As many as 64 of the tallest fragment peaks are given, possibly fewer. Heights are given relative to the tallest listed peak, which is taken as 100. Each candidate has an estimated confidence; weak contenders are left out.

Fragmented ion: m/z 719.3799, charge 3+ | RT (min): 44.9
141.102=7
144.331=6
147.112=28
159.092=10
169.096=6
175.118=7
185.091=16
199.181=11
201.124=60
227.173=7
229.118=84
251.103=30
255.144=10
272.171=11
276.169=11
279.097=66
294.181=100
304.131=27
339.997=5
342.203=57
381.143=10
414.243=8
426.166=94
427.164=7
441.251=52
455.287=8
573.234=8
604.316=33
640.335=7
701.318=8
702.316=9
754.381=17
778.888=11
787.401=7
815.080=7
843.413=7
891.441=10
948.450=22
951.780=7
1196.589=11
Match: DLLLQQQQQLGHGGPEAAPR [0.99]
Calculated monoisotopic mass: 2155.1134 Da
Precursor mass error: +2.1 ppm
Matched intensity: 35%
Backbone bonds with an ion: 11 of 19
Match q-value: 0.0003
From protein: Interferon regulatory factor 2 binding protein 2 (IRF2BP2, G3MXD0)
Residues: 90-109
Taxon: Bos taurus
What each peak is:
175.118 y1
201.124 a2
229.118 b2
255.144 y2-NH3
272.171 y2
342.203 b3
414.243 y4
455.287 b4
640.335 y6
754.381 y8
778.888 y15-NH3++
787.401 y15++
891.441 y9
948.450 y10

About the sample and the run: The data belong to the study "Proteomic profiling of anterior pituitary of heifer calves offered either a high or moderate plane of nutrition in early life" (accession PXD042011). The biological material was derived from Bos taurus. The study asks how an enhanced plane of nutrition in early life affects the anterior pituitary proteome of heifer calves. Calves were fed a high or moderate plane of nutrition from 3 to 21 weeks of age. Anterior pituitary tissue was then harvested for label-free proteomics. Sample details: material: anterior pituitary; time: 21 weeks of age. Proteins were cut into peptides with trypsin. Recorded with HCD fragmentation (instrument: Q Exactive HF).